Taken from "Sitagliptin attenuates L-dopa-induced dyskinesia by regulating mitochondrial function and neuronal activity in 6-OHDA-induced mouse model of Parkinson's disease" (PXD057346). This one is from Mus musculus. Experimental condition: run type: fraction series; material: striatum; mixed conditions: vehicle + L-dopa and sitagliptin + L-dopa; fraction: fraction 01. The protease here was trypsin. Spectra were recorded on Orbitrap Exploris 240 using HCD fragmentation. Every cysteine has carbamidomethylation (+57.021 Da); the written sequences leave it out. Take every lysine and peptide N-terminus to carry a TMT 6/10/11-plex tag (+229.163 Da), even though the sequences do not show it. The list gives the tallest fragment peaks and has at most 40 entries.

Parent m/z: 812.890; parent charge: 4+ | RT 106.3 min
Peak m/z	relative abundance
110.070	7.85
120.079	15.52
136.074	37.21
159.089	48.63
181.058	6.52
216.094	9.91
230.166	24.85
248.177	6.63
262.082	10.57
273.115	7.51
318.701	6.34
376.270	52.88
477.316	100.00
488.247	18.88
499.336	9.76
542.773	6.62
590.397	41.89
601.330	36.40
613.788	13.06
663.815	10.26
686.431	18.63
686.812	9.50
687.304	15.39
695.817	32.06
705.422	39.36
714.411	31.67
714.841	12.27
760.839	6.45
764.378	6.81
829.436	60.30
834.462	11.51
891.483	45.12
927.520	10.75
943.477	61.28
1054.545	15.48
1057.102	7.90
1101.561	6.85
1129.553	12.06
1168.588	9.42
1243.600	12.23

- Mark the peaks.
  y1+ = 376.270, y2+ = 477.316, y3+ = 590.397, y4+ = 705.422, y5+ = 834.462, y6+ = 891.483, y7+ = 1054.545, y8+ = 1168.588, b2+ = 488.247, b3+ = 601.330, b4+ = 714.411, b5+ = 829.436, b6+ = 943.477, b7+ = 1129.553, b8+ = 1243.600, a7+ = 1101.561, internal SQ = 216.094, internal NM(ox) = 262.082, internal GSQ = 273.115, imm F = 120.079, imm Y = 136.074, imm W = 159.089, intact tag = 230.166

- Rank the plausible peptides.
  1) EEILDNWNM(ox)FVGSQATNYGEDLTK [99%]

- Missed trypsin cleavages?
  The peptide contains none.

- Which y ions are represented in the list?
  y1, y2, y3, y4, y5, y6, y7 and y8.

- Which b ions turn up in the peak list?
  b2, b3, b4, b5, b6, b7 and b8.